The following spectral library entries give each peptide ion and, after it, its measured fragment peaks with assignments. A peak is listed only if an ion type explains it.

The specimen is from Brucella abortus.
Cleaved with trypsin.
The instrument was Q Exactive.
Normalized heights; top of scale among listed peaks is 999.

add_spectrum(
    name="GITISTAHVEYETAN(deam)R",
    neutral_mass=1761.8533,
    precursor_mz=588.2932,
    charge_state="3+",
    m_z=np.array([143.118,158.093,171.110,175.117,187.145,201.124,215.139,237.135,254.150,272.162,290.147,397.183,445.205,462.230,560.260,591.269,595.778,646.302,680.813,681.318,689.817,746.354,746.857,754.339,788.371,796.881,865.369,883.371,982.450,1119.514,1190.552,1378.615]),
    i=np.array([999,28,333,342,596,33,102,36,163,193,102,215,28,137,240,32,47,29,34,38,342,98,122,260,32,170,39,673,525,223,86,95]),
    annotation=["a2","y1-NH3","b2","y1","IT-CO internal","IS internal","IT internal","HV internal","b3-H2O","b3","y2","STAH internal","y4-NH3","y4","y9²⁺","y5","y10²⁺","y11²⁺","y12-H2O²⁺","y12-H2O²⁺ 13C","y12²⁺","y13²⁺","y13²⁺ 13C","y6","y14-NH3²⁺","y14²⁺","y7-H2O","y7","y8","y9","y10","y12"]
)
Confidence: 0.99

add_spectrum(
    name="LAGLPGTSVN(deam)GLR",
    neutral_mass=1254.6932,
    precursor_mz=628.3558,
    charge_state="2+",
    m_z=np.array([155.082,157.134,175.119,185.129,214.157,242.150,327.240,345.225,355.235,442.236,451.242,460.249,557.255,559.321,646.353,747.398,804.422,883.471,884.456,901.476,1071.584]),
    i=np.array([23,94,39,187,11,517,201,191,27,72,162,39,13,12,52,34,85,53,33,999,62]),
    annotation=["PG internal","a2","y1","b2","a3","b3","a4","y3","b4","y9-H2O²⁺","y9²⁺","y4","PGTSVN(deam) internal","y5","y6","y7","y8","y9-H2O","y9-NH3","y9","y11"]
)
Confidence: 0.99

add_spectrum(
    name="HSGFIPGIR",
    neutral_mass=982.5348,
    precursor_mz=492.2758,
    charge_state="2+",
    m_z=np.array([120.081,155.082,158.093,175.119,197.104,207.088,225.099,268.166,282.119,292.130,401.191,425.252,429.188,442.278,483.270,483.765,524.260,542.271,702.428,759.453,846.486]),
    i=np.array([32,32,33,230,113,18,380,68,20,25,20,339,71,260,321,296,22,23,106,607,999]),
    annotation=["immonium F","PG internal","y1-NH3","y1","a2","b2-H2O","b2","IPG internal","b3","SGF internal","a4","y4-NH3","b4","y4","parent-H2O²⁺","parent-NH3²⁺","b5-H2O","b5","y6","y7","y8"]
)
Confidence: 0.99

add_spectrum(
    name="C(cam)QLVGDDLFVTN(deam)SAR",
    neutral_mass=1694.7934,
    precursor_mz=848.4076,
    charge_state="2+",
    m_z=np.array([120.082,133.044,175.120,246.157,261.103,271.087,272.070,289.097,374.185,384.170,385.156,402.181,448.215,473.254,501.251,549.265,648.335,795.402,908.494,1023.516,1138.545,1195.561,1294.633,1407.716]),
    i=np.array([19,152,93,24,25,41,133,999,63,37,95,744,213,62,91,218,106,192,166,162,89,817,475,232]),
    annotation=["immonium F","a1","y1","y2","a2","b2-H2O","b2-NH3","b2","a3","b3-H2O","b3-NH3","b3","y4","a4","b4","y5","y6","y7","y8","y9","y10","y11","y12","y13"]
)
Confidence: 0.99

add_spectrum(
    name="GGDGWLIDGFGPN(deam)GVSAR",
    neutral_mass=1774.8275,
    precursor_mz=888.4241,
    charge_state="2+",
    m_z=np.array([159.093,175.119,244.109,287.101,333.189,445.184,455.167,473.178,489.279,558.265,586.270,604.309,701.358,758.379,879.904,962.475,1077.503,1190.580,1303.682]),
    i=np.array([108,101,229,85,215,382,75,135,962,126,393,124,139,519,89,805,999,594,447]),
    annotation=["immonium W","y1","GW internal","b4","y3","a5","b5-H2O","b5","y5","a6","b6","y6","y7","y8","parent-NH3²⁺","y10","y11","y12","y13"]
)
Confidence: 0.99